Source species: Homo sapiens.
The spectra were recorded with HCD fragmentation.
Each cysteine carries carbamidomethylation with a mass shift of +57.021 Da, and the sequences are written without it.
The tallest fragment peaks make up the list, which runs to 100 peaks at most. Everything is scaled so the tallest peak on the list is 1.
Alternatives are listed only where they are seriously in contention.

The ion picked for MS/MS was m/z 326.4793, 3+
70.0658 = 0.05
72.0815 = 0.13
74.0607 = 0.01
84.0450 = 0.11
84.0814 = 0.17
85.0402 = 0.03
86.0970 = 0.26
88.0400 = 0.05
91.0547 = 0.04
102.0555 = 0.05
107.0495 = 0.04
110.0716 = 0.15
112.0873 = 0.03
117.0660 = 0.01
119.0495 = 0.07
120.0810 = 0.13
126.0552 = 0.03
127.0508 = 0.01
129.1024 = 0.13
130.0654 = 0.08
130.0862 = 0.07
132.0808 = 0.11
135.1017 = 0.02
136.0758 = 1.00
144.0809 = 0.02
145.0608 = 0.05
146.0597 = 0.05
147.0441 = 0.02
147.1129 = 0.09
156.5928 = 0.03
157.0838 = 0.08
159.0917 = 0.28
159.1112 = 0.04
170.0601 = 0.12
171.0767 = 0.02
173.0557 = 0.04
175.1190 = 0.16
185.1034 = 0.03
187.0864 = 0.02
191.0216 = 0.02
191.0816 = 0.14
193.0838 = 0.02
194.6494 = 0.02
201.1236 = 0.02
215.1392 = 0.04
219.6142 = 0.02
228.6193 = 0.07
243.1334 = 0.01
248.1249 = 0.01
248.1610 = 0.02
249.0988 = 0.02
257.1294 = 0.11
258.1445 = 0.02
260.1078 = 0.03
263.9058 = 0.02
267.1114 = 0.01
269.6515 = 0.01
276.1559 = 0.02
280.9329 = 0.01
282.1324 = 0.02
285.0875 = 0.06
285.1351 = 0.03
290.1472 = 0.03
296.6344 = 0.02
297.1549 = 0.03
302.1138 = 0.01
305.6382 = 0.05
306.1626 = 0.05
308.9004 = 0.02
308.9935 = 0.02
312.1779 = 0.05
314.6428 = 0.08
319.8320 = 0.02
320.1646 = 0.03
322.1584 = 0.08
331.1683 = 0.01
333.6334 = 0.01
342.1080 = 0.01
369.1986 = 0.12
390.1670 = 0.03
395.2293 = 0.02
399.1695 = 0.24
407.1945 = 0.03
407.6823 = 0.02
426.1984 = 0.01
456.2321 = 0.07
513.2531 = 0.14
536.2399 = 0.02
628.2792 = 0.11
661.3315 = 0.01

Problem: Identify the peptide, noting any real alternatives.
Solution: YWDGSGHR
Confidence: almost certain

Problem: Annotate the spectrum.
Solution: 88.0400: imm(D); 110.0716: imm(H); 112.0873: imm(R-NH3); 117.0660: internal-GS-CO; 127.0508: internal-GS-H2O; 136.0758: imm(Y); 145.0608: internal-GS; 156.5928: y2 2+; 159.0917: imm(W); 173.0557: internal-DG; 175.1190: y1; 185.1034: y3 2+; 219.6142: y4-H2O 2+; 228.6193: y4 2+; 248.1249: y5-H2O 2+; 257.1294: y5 2+; 302.1138: internal-WD; 305.6382: y6-H2O 2+; 312.1779: y2; 314.6428: y6 2+; 322.1584: a2; 369.1986: y3; 399.1695: y7-NH3 2+; 407.6823: y7 2+; 456.2321: y4; 513.2531: y5; 628.2792: y6

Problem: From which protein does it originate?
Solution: Protein FAM50A (FAM50A, Q14320), residues 205 to 212 (not unique: other genes encoding it, 1).

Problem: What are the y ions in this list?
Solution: y1, y2, y3, y4, y5, y6 and y7.